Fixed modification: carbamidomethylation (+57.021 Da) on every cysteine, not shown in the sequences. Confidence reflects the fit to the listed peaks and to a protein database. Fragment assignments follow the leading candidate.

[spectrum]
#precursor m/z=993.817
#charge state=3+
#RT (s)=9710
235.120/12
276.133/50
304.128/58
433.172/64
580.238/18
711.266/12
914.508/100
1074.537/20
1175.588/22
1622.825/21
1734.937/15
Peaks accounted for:
mz,ion
914.51,y(9)+
1074.54,y(10)+ +C
1175.59,y(11)+ +T
1734.94,y(16)+
304.13,b(2)+ +(+26.02)-NY
433.17,b(3)+ +E
580.24,b(4)+ +F
276.13,a(2)+
235.12,internal PH
Candidates, best first:
1. (+26.02)-NYEFMWNPHLGYILTCPSNLGTGLR (prob. 40%)

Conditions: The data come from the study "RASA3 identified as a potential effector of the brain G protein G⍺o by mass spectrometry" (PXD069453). Sample organism: Mus musculus. The sample: material: whole brain lysate immunoprecipitate; treatment: control IgG IP; extract: gel plug in-gel tryptic digest. Peptides were produced with trypsin as the protease. The spectra were recorded on Q Exactive Plus.